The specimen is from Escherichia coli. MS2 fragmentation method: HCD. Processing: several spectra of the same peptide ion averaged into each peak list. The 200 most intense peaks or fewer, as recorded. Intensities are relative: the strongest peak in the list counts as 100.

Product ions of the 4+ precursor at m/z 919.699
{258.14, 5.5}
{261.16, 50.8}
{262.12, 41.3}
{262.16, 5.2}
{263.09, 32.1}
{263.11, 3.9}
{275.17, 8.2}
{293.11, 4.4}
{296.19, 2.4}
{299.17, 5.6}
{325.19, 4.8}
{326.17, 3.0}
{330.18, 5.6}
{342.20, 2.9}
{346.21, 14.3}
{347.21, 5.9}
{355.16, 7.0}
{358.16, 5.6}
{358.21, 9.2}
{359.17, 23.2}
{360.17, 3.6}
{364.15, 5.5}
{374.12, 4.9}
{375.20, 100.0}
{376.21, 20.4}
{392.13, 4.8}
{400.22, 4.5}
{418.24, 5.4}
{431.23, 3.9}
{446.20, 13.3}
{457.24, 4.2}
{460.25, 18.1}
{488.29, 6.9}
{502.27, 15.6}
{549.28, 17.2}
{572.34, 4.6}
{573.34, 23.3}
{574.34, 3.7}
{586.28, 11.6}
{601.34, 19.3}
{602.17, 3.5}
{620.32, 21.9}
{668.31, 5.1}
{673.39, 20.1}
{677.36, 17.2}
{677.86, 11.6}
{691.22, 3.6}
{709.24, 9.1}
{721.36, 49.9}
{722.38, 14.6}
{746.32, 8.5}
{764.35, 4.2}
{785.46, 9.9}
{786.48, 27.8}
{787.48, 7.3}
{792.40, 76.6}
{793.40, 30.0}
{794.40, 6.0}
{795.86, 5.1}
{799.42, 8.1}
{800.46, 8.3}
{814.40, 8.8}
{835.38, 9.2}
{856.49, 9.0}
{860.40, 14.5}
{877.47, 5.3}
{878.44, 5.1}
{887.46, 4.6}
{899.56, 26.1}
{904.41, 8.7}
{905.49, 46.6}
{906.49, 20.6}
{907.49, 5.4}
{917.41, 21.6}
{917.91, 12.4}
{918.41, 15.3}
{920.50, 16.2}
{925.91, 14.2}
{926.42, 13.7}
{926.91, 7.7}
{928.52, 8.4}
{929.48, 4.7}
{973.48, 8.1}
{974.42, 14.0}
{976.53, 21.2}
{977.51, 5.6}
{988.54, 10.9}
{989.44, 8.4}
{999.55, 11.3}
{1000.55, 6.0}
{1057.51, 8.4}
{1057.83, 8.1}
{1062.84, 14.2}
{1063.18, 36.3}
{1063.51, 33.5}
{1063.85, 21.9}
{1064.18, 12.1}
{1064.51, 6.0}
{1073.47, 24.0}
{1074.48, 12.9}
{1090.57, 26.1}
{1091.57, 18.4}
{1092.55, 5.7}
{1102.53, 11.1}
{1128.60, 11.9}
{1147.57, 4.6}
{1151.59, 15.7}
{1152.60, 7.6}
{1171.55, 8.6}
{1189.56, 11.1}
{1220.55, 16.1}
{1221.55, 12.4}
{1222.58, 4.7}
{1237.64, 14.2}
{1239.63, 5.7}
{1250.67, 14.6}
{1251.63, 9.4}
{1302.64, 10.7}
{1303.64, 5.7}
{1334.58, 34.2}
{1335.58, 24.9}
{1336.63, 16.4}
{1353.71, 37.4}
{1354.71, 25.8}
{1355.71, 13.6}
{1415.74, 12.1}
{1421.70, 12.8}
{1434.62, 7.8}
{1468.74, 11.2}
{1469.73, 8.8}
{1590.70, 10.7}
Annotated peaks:
| m/z | ion |
|---|---|
| 275.17 | y2 |
| 346.21 | y3 |
| 460.25 | y4 |
| 573.34 | y5 |
| 800.46 | y7 |
| 928.52 | y8 |
| 999.55 | y9 |
| 1128.60 | y10 |
| 1353.71 | y12 |
| 677.36 | y12++ |
| 1468.74 | y13 |
| 261.16 | b2 |
| 375.20 | b3 |
| 488.29 | b4 |
| 258.14 | y2-NH3 |
| 1239.63 | y11-NH3 |
| 620.32 | y11-NH3++ |
| 299.17 | internal INA |
| 325.19 | internal NLP |
| 355.16 | internal PQE |
| 358.21 | internal LPF |
| 364.15 | internal N[+0.9840]TF |
| 400.22 | internal GVKD |
| 262.16 | b2 isotope |
| 347.21 | y3 isotope |
| 376.21 | b3 isotope |
| 574.34 | y5 isotope |
| 677.86 | y12++ isotope |
| 1000.55 | y9 isotope |
| 1354.71 | y12 isotope |
| 1355.71 | y12 2nd isotope |
| 1469.73 | y13 isotope |
Potential peptides: {"LFNLPFN[+0.9840]MN[+0.9840]TFHQMWGVKDPQEAQNIINAQK": "90%"}
Modifications: deamidation on N7 and deamidation on N9
Matched intensity: 27%
Protein: UDP-galactopyranose mutase (glf, P37747)
Residues: 90-120
Protein's organism: Escherichia coli
Residues the ladder does not order: L1-F2, P5-K18, P20-Q21, N25-I26, Q30-K31